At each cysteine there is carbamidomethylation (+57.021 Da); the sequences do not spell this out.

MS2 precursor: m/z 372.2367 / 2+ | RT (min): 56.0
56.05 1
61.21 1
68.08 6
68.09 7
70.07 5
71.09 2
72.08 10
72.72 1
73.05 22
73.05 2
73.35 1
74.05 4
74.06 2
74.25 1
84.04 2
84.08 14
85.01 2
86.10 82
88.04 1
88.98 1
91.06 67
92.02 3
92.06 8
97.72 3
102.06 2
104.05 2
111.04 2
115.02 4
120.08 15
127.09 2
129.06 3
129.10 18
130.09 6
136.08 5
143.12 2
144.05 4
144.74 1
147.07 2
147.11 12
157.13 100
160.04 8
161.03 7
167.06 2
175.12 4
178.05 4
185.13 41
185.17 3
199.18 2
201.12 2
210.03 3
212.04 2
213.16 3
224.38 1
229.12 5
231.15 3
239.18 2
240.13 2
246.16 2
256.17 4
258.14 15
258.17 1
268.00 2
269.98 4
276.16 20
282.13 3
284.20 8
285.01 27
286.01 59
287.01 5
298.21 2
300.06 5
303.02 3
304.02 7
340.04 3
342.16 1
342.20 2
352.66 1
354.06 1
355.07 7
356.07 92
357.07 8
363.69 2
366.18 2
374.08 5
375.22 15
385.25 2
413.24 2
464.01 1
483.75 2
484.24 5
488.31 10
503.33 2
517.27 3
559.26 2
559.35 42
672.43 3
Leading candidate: ALALVEK
Certainty: weak
Other candidates: AIALVEK (weak)
These differ only by I and L, which have the same mass.
Observed mass: 742.459 Da
Assigned peaks (top candidate):
ion	m/z
imm(V)	72.08
imm(E-H2O)	84.04
imm(K-NH3)	84.08
imm(L/I)	86.10
imm(E)	102.06
y1-H2O	129.10
y1-NH3	130.09
y1	147.11
a2	157.13
b2	185.13
b3	256.17
y2-H2O	258.14
y2	276.16
int ALV	284.20
int LAL	298.21
int LVE	342.20
y3	375.22
int ALVE	413.24
y4	488.31
y5	559.35
y6	672.43

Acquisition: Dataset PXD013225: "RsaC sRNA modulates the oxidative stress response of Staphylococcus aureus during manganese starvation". The material is from Staphylococcus aureus. Sample conditions: material: cytoplasmic proteins; method: label-free nanoLC-MS/MS. Protease: trypsin.